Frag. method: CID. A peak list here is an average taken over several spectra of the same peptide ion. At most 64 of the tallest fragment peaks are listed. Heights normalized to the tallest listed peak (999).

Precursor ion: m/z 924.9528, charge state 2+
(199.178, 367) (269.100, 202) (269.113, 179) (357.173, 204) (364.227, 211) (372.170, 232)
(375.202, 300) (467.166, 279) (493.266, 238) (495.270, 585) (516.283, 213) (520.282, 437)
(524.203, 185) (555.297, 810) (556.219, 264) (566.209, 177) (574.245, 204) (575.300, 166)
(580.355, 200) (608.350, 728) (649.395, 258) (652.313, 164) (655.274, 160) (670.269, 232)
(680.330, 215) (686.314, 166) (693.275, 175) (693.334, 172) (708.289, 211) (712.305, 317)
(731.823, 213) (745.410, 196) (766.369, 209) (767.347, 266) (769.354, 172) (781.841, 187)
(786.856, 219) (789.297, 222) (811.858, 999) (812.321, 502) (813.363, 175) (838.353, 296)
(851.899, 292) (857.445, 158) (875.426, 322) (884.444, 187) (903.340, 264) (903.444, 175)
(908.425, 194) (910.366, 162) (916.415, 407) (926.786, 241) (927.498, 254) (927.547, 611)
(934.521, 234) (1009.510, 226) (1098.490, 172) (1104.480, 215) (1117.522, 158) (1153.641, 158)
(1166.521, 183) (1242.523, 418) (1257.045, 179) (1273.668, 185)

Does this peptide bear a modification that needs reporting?
The answer is no.

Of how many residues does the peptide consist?
15 residues in total.

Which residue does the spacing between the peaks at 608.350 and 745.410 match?
The residue matching the gap of 137.060 is histidine (H), residue mass 137.059.

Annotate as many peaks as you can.
y4 (520.282) | y7 +EPE (875.426) | y9 +ND (1104.480) | y13^2 (811.858) | b3 +LIH (364.227) | b4 +M (495.270) | b5 +L (608.350) | b6 +H (745.410) | b14^2 (851.899) | b13-NH3^2 (786.856) | a2 (199.178) | a5 (580.355) | precursor-NH3^2 (916.415)

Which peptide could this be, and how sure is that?
LIHMLHNDEPEEMLK
Match confidence: 99%

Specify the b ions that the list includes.
b3, b4, b5, b6 and b14.

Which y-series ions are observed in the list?
y4, y7, y9 and y13.

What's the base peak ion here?
m/z: 811.858 | Ion: y13^2 | Description: the last 13 residues (HMLHNDEPEEMLK), charge 2+

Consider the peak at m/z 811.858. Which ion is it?
m/z 811.858: y13^2, the last 13 residues (HMLHNDEPEEMLK), charge 2+.